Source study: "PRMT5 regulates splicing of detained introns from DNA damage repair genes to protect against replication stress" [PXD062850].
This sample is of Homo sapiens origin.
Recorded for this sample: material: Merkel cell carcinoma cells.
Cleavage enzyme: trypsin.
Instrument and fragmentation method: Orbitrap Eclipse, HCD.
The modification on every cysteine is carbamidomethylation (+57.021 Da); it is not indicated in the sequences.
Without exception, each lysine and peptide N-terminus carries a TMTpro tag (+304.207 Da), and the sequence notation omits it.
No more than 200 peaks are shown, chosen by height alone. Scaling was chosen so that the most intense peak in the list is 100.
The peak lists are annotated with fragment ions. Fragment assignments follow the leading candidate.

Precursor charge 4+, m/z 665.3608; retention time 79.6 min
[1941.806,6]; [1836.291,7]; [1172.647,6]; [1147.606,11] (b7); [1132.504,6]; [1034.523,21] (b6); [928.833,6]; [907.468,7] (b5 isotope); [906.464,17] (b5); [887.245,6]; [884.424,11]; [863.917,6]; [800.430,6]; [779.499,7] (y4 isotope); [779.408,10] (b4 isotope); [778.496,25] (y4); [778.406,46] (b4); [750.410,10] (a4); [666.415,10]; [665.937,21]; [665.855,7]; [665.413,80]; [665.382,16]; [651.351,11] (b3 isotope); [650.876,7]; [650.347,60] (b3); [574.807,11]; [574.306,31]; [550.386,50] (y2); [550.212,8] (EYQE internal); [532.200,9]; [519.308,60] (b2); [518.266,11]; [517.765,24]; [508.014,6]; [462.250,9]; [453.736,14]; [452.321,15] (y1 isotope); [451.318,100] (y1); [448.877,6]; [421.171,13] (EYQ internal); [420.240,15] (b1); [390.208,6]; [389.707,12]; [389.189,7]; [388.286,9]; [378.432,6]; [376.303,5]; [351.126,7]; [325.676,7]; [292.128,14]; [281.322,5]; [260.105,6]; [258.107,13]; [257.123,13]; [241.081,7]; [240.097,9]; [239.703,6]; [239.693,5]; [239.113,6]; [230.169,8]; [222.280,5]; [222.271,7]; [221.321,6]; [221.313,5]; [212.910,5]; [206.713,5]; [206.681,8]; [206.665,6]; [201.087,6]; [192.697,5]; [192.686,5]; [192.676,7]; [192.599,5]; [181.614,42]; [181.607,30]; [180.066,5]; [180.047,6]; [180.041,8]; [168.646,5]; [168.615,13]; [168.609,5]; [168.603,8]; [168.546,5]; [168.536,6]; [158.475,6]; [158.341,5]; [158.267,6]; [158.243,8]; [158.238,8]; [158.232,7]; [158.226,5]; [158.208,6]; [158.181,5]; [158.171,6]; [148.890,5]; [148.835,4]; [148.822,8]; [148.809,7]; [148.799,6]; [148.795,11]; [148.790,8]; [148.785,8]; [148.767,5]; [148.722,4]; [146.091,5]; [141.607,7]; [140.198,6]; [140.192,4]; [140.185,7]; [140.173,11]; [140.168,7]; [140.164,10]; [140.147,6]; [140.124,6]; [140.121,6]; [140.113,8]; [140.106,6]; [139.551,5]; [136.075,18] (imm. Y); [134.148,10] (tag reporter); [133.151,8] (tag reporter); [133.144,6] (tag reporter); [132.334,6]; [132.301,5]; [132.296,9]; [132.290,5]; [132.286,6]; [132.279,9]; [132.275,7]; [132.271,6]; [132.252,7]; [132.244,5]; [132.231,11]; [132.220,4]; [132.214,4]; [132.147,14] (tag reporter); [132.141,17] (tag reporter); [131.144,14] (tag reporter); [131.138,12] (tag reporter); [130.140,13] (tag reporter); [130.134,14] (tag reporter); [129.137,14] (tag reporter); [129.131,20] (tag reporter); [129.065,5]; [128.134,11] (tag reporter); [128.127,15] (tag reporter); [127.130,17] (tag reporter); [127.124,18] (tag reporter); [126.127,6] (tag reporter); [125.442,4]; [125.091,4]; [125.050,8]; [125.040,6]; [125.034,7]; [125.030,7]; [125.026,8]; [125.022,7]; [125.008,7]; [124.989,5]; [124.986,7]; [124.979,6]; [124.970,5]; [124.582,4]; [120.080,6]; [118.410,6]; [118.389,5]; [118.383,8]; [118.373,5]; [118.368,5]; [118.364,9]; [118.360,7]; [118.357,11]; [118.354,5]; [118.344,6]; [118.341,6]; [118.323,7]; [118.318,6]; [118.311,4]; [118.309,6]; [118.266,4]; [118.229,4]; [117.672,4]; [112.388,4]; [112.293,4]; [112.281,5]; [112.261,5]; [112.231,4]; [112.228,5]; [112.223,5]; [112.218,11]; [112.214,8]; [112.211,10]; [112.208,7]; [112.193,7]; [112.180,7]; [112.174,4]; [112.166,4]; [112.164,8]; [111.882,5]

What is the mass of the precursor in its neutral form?
Take the m/z, subtract 1.00728, multiply what remains by 4, and you get 2657.414 Da.

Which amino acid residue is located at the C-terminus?
It is lysine (K).

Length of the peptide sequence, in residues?
17 amino acid residues.

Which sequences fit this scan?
{"DVMQQQLAEYQELLDVK": "very high, 99%"}